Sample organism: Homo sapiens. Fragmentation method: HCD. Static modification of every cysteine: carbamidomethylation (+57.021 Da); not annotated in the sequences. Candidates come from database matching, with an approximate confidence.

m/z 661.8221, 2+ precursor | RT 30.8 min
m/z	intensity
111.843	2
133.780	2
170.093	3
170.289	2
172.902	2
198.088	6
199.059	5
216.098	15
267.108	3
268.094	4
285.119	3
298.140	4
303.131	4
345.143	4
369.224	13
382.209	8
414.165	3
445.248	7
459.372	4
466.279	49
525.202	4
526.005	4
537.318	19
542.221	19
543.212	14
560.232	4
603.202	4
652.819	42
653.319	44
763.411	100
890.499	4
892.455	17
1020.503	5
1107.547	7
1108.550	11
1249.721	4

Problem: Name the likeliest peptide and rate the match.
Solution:
1) QSSQEPEAPPPR (confidence 99%)

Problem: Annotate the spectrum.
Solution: 198.088 b2-H2O, 216.098 b2, 285.119 b3-H2O, 298.140 PEA internal, 303.131 b3, 345.143 SQE internal, 369.224 y3, 382.209 y7^2+, 414.165 b4-NH3, 466.279 y4, 537.318 y5, 542.221 b5-H2O, 560.232 b5, 652.819 precursor-H2O^2+, 653.319 precursor-H2O^2+ iso1, 763.411 y7, 892.455 y8, 1107.547 y10

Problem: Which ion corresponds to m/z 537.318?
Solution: The ion observed at m/z 537.318 is y5. It represents the last 5 residues (APPPR), charge 1+.

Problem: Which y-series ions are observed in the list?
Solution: y3, y4, y5, y7, y8 and y10.

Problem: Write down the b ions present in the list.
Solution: b2, b3 and b5.